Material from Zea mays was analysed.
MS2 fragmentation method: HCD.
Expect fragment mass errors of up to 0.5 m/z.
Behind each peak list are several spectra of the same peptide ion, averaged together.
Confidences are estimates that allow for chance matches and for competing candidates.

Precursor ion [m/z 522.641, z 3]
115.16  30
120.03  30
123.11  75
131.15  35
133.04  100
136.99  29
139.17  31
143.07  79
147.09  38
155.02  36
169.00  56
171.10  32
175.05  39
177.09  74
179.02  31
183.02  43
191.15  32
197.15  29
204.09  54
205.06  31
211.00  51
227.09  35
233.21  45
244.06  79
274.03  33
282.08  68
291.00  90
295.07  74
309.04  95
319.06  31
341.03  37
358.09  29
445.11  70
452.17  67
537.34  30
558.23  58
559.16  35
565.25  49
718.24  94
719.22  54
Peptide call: AVPLALGILC(+57.02)ISNPK (99%)
Mods: carbamidomethylation on C10; Elemental formula: C71H124N18O19S; Explained intensity: 33%
Identified fragments: 143.07 a2, 147.09 y1, 171.10 b2, 244.06 y2, 358.09 y3, 445.11 y4, 452.17 b5, 537.34 a6, 558.23 y5, 565.25 b6, 718.24 y6, 719.22 y6 iso1